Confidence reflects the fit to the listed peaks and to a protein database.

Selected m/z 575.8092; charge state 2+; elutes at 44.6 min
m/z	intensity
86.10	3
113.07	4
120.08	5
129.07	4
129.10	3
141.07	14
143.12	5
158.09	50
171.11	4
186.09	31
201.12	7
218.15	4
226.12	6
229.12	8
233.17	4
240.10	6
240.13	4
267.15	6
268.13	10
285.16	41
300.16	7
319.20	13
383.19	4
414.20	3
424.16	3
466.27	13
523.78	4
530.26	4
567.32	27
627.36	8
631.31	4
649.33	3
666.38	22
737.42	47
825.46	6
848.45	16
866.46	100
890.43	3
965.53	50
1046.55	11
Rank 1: NAVEAVTFTAK (confidence 99%)
PTMs: none
Theoretical neutral mass: 1149.6030 Da
Backbone bonds with an ion: 8 of 10
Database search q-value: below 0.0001
Species: Pisum sativum
Residues the ladder does not order: N1-A2, A10-K11
Fragment assignments: 866.46 = y8+ | 158.09 = a2+ | 965.53 = y9+ | 737.42 = y7+ | 285.16 = b3+ | 186.09 = b2+ | 567.32 = y5+ | 666.38 = y6+ | 848.45 = y8-H2O+ | 319.20 = y3+ | 466.27 = y4+ | 268.13 = b3-NH3+ | 229.12 = internal-VE | 201.12 = y2-NH3+ | 300.16 = internal-AVE | 267.15 = b3-H2O+ | 120.08 = F immonium | 143.12 = internal-AV-CO | 218.15 = y2+ | 171.11 = internal-AV | 414.20 = b4+ | 129.10 = y1-H2O+

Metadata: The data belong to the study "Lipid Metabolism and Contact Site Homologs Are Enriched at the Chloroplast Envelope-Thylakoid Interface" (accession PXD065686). Organism: Lathyrus oleraceus. The sample: material: chloroplast membrane fraction; extract: sucrose gradient membrane fraction, in-gel tryptic digest. enzyme=trypsin. Data acquired on Orbitrap Eclipse.